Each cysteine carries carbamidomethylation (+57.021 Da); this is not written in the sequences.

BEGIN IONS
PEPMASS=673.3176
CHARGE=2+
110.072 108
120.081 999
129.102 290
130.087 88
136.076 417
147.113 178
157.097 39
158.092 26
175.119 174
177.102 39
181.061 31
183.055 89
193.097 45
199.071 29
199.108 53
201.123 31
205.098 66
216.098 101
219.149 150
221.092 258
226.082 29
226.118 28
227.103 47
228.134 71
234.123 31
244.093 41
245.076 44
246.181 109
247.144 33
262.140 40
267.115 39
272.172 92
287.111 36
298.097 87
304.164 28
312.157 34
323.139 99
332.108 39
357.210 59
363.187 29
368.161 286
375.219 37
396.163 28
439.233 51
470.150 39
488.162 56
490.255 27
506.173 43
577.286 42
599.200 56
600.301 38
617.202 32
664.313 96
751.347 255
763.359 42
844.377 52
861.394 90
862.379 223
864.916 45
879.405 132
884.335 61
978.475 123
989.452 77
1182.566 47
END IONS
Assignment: YGFVQSSSDEVK (0.99)
Mass error: +0.7 ppm
Bonds covered: 10 of 11
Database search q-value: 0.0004
Measured neutral mass: 1344.621 Da
Order not fixed by the main ion series: D9-E10
Matched peaks:
120.081 imm F
136.076 imm Y
129.102 y(1)-18
368.161 b(3)
221.092 b(2)
751.347 y(7)
862.379 y(8)-17
147.113 y(1)
219.149 int. FV-28
879.405 y(8)
978.475 y(9)
246.181 y(2)
216.098 int. QS
664.313 y(6)
861.394 y(8)-18
130.087 y(1)-17
228.134 int. VQ
205.098 int. GF
357.210 y(3)-18
1182.566 y(11)
193.097 a(2)
245.076 int. DE
577.286 y(5)
177.102 int. GF-28
332.108 int. SDE
247.144 int. FV
304.164 int. GFV
490.255 y(4)

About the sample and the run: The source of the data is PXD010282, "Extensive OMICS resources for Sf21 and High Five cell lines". Species in the dataset: Spodoptera frugiperda and Trichoplusia ni. Experimental condition: strain: Sf21; material: cells; extract: tryptic peptides, high pH reversed-phase prefractionated; method: MaxQuant Andromeda peak list, HCD FTMS. Proteins were digested with trypsin. The peak lists were processed by MaxQuant, which moves fragments of known charge to their 1+ m/z.